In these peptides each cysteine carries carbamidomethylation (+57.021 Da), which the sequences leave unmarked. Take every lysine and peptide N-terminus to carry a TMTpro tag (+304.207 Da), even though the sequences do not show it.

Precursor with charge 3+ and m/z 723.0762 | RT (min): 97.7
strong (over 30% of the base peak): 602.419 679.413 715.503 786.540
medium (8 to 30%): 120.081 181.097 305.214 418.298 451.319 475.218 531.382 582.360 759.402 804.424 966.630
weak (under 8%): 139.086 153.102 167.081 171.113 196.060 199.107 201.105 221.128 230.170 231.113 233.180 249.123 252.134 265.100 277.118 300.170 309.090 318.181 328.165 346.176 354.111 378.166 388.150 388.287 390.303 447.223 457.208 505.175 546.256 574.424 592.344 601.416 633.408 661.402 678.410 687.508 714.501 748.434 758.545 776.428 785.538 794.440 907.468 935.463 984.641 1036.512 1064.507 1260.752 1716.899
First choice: ILALAPTFEMN(-nh3)PMK
ID confidence: likely, 75%
Observed mass: 2166.207 Da
Peak labels: imm F (120.081); int PT-CO (171.113); int PT-H2O (181.097); int PT (199.107); int TF-CO (221.128); int TF-H2O (231.113); int TF (249.123); int FE (277.118); tag ion (305.214); int PTF-H2O (328.165); int PTF (346.176); int TFE (378.166); a1 (390.303); b1 (418.298); y1 (451.319); int PTFE (475.218); int FEMN(-nh3) (505.175); b2 (531.382); a3 (574.424); y2 (582.360); b3 (602.419); y3-H2O (661.402); y3 (679.413); a4 (687.508); b4 (715.503); a5 (758.545); y4-NH3 (759.402); y4 (776.428); b5 (786.540); y5 (907.468); b7-H2O (966.630); b7 (984.641); y6 (1036.512); b9 (1260.752); b13 (1716.899)

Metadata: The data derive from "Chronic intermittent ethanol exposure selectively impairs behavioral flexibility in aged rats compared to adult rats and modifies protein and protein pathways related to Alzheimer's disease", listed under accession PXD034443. Biological source: Rattus norvegicus. Conditions of this sample: material: hippocampus; time: aged (70 weeks old at start); tmt mix: ethanol gavage and water gavage rats; fraction: 23. Proteins were subjected to digestion with trypsin. Analysis was carried out on Q Exactive HF.